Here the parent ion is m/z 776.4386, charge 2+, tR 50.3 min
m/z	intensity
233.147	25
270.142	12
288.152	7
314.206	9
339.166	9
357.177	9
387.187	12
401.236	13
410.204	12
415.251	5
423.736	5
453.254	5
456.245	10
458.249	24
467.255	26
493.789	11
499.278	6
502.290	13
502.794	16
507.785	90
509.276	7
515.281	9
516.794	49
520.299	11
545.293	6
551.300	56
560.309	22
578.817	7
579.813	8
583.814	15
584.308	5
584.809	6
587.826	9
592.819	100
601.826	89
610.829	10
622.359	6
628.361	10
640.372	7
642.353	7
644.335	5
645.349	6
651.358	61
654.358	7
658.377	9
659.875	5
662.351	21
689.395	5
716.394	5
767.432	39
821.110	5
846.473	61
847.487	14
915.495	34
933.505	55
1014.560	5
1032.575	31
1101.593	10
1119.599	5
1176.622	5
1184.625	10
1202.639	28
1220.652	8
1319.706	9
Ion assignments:
| m/z | ion |
|---|---|
| 233.15 | y2 |
| 520.30 | y5 |
| 387.19 | b4 |
| 515.28 | b5 |
| 662.35 | b6 |
| 846.47 | b8 |
| 423.74 | b8^2 |
| 933.51 | b9 |
| 467.26 | b9^2 |
| 1032.58 | b10 |
| 516.79 | b10^2 |
| 1119.60 | b11 |
| 560.31 | b11^2 |
| 1220.65 | b12 |
| 610.83 | b12^2 |
| 1319.71 | b13 |
| 314.21 | y3-18 |
| 415.25 | y4-18 |
| 502.29 | y5-18 |
| 644.34 | b6-18 |
| 915.50 | b9-18 |
| 458.25 | b9-18^2 |
| 1014.56 | b10-18 |
| 507.79 | b10-18^2 |
| 1101.59 | b11-18 |
| 551.30 | b11-18^2 |
| 1202.64 | b12-18 |
| 601.83 | b12-18^2 |
| 651.36 | b13-18^2 |
| 767.43 | precursor-18^2 |
| 288.15 | internal VST |
| 401.24 | internal STVL |
Suggested sequence: ASLDKFLASVSTVLT - 0.50; or ASLDKFIASVSTVLT - 0.50

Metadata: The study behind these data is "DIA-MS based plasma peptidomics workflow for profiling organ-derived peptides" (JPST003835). The analysed material came from Mus musculus. Sample conditions: material: kidney; extract: endogenous peptide extract. The peptides were analyzed without enzymatic digestion. For these measurements the instrument was timsTOF HT.